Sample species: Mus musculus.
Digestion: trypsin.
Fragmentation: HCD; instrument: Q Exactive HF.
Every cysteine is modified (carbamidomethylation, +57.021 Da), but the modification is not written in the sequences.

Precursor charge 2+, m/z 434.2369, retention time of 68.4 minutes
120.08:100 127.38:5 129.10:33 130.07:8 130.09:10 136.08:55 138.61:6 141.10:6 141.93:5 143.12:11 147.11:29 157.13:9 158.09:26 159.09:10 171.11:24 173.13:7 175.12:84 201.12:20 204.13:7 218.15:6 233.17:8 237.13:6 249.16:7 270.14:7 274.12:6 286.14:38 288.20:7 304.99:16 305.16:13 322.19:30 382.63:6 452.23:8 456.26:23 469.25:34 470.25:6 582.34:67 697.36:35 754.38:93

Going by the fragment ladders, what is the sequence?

Precursor record: m/z 434.2369 | charge 2+ | neutral mass 866.459 Da.

y-ion series, C-terminus onward, starting at 19.018 (water plus a proton):
y1 175.12: +156.10 = R
y2 322.19: +147.07 = F
y3 469.25: +147.06 = F
y4 582.34: +113.09 = L/I
y5 697.36: +115.02 = D
y6 754.38: +57.02 = G
From the final y ion to the full peptide (MH+): 113.09 = L/I

Beginning at a proton (1.007), read the b ions from the N-terminus:
b2 171.11: +170.10 = a gap (could be A + V, or G + L/I, in either order)
b3 286.14: +115.03 = D

The assignment is LGDLFFR, and calculation gives its mass as 866.465 Da. Caveat: nothing in these steps tells L from I.

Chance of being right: 99%
Fragment matches:
* 175.12 = y1
* 322.19 = y2
* 469.25 = y3
* 582.34 = y4
* 697.36 = y5
* 754.38 = y6
* 171.11 = b2
* 286.14 = b3
* 158.09 = y1-NH3
* 305.16 = y2-NH3
* 452.23 = y3-NH3
* 143.12 = a2
* 120.08 = imm F